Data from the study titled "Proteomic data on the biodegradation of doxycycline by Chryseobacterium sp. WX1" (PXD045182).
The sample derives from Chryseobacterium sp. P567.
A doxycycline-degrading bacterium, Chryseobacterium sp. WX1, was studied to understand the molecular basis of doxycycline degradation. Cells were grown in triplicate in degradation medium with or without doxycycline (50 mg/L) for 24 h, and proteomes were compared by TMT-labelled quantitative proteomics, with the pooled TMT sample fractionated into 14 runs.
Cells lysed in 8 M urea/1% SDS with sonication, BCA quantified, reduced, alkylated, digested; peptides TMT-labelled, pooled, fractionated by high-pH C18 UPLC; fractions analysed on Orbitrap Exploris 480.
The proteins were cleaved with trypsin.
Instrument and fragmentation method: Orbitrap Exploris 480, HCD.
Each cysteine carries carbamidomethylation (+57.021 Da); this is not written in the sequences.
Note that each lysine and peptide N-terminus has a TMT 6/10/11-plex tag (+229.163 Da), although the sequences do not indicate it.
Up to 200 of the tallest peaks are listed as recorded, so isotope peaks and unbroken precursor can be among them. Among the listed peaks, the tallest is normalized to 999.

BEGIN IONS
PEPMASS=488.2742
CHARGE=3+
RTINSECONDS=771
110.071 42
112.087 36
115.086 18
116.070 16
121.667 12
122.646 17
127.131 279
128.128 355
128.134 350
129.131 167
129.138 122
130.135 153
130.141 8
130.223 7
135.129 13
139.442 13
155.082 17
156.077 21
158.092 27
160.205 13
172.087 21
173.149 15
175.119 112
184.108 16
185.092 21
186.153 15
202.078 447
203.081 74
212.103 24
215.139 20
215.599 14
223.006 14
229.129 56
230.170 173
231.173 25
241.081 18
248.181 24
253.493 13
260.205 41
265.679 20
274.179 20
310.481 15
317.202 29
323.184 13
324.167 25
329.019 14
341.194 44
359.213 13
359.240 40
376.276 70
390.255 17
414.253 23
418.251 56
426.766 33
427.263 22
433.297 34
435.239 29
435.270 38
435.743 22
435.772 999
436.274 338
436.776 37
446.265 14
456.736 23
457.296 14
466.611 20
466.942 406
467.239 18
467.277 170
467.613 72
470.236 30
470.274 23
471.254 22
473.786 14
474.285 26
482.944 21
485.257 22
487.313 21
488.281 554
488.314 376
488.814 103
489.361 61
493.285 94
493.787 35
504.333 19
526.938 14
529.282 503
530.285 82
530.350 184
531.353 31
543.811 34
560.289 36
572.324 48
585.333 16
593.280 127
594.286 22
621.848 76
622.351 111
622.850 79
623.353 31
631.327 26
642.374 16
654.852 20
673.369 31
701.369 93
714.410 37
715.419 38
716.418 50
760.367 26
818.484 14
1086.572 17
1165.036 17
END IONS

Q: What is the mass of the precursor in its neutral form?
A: Neutral mass: 1461.801 Da; formula: (m/z − 1.00728) × 3.

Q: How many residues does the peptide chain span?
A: Its length is 9 residues.

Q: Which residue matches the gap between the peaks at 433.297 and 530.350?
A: Observed 97.053, residue mass 97.053, matched to proline (P).

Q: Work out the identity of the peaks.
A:
112.087  Imm-R-17
127.131  reporter ion
128.128  reporter ion
128.134  reporter ion
129.131  reporter ion
129.138  reporter ion
130.135  reporter ion
130.141  reporter ion
230.170  intact tag
231.173  intact tag+i
265.679  y3^2
323.184  internal PSR-18
341.194  internal PSR
376.276  y1
414.253  b2-64
426.766  y6-18^2
433.297  y2
435.772  y6^2
436.274  y6^2+i
436.776  y6^2+2i
466.942  parent-64^3
467.239  b6^2
467.277  parent-64^3+i
467.613  parent-64^3+2i
493.285  y7^2
493.787  y7^2+i
529.282  b3-64
530.285  b3-64+i
530.350  y3
531.353  y3+i
543.811  y8^2
593.280  b3
594.286  b3+i

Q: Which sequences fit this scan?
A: M(ox)TDPSRPGK (0.95)

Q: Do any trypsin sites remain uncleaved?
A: Missed sites: 0.